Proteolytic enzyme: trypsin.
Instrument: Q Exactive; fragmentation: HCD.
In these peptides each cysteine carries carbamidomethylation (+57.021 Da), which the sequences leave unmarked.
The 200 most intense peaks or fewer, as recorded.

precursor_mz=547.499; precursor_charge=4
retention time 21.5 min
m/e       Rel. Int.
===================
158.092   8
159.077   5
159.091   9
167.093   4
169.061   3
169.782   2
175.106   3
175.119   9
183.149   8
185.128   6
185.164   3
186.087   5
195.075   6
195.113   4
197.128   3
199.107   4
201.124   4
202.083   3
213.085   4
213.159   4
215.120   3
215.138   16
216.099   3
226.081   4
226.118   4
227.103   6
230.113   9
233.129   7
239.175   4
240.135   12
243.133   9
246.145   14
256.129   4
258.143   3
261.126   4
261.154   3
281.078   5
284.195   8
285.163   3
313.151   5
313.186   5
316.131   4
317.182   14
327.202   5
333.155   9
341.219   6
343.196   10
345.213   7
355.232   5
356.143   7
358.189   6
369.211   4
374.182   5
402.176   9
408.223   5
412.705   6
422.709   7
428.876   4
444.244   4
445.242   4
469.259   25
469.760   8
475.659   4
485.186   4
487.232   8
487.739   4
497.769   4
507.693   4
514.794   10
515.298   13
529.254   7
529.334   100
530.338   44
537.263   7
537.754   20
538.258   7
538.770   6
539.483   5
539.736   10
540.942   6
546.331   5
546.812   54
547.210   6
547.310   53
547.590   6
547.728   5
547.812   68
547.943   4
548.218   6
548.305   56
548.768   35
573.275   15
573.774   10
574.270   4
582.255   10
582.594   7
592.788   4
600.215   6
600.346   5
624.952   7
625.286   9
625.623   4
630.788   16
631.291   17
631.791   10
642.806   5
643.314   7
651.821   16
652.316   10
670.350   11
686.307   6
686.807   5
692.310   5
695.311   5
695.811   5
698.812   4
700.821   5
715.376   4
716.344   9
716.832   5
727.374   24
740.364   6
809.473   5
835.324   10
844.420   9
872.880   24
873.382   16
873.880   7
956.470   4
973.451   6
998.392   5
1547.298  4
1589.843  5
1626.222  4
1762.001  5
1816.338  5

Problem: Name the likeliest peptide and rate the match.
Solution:
* NAEKPEEEDATEEDRPAEK: 0.99

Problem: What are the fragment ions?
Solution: 444.24 y4; 600.35 y5; 715.38 y6; 358.19 y6++; 844.42 y7; 422.71 y7++; 973.45 y8; 487.23 y8++; 537.75 y9++; 573.28 y10++; 630.79 y11++; 695.31 y12++; 872.88 y15++; 582.26 y15+++; 624.95 y16+++; 186.09 b2; 258.14 y2-H2O; 686.31 y12-H2O++; 169.06 b2-NH3; 158.09 a2; 538.26 y9++ 13C; 573.77 y10++ 13C; 574.27 y10++ 13C2; 582.59 y15+++ 13C; 625.29 y16+++ 13C; 625.62 y16+++ 13C2; 631.29 y11++ 13C; 631.79 y11++ 13C2; 686.81 y12-H2O++ 13C; 695.81 y12++ 13C; 873.38 y15++ 13C; 873.88 y15++ 13C2

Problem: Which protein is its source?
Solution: Visual system homeobox 2 (Vsx2, Q61412), residues 333 to 351.

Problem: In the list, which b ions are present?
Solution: b2.

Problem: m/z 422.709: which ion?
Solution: m/z 422.709: y7++, the last 7 residues (EDRPAEK), charge 2+.